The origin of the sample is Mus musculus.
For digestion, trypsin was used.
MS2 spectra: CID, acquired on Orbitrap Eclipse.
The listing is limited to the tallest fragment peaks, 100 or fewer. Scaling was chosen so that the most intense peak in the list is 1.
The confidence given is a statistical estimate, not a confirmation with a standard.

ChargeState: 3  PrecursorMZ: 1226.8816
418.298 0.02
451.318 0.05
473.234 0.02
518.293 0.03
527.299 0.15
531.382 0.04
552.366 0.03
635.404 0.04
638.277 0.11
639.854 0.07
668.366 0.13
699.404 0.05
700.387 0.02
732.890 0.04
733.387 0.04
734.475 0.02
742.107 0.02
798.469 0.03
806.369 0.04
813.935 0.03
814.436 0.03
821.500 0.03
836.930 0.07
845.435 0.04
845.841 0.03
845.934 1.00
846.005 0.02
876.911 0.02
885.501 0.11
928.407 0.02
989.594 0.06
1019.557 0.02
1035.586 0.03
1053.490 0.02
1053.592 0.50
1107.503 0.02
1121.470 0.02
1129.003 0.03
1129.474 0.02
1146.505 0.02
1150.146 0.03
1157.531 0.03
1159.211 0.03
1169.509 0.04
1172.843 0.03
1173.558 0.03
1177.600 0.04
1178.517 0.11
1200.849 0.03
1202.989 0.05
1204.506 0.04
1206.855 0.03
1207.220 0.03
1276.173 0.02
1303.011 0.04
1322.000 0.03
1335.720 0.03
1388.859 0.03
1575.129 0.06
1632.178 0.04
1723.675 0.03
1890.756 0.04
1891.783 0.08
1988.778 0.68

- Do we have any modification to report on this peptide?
  Yes. To be listed: a TMTpro tag on the N-terminus, phosphorylation on S8, phosphorylation on Y10, oxidation on M25 and a TMTpro tag on K27.

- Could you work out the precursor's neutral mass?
  A neutral mass of 3677.623 Da follows from (m/z − 1.00728) × 3.

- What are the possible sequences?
  (tmtpro)-LLPEFDDS(ph)DY(ph)DDVPEEGPGAPASVM(ox)TK(tmtpro) (99%)

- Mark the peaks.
  - b1, 418.298
- y1, 451.318
- y7-H2O 2+, 518.293
- y7 2+, 527.299
- b2, 531.382
- y2, 552.366
- y3-CH4SO, 635.404
- y10 2+, 639.854
- y11 2+, 668.366
- y3, 699.404
- y12 2+, 732.890
- y12 2+ M+1, 733.387
- y4-CH4SO, 734.475
- y4, 798.469
- y14-CH4SO 2+, 813.935
- y14-CH4SO 2+ M+1, 814.436
- y5-CH4SO, 821.500
- y14-H2O 2+, 836.930
- y14 2+, 845.934
- y5, 885.501
- y7-CH4SO, 989.594
- y7-H2O, 1035.586
- y7, 1053.592
- y11, 1335.720
- b13, 1988.778

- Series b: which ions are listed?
  b1, b2 and b13.

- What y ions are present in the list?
  y1, y2, y3, y4, y5, y7, y10, y11, y12 and y14.

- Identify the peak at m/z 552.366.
  The ion y2 accounts for m/z 552.366: the last 2 residues (TK), charge 1+.

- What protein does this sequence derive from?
  Arf-GAP with Rho-GAP domain, ANK repeat and PH domain-containing protein 1 (Arap1, Q4LDD4), residues 225 to 251.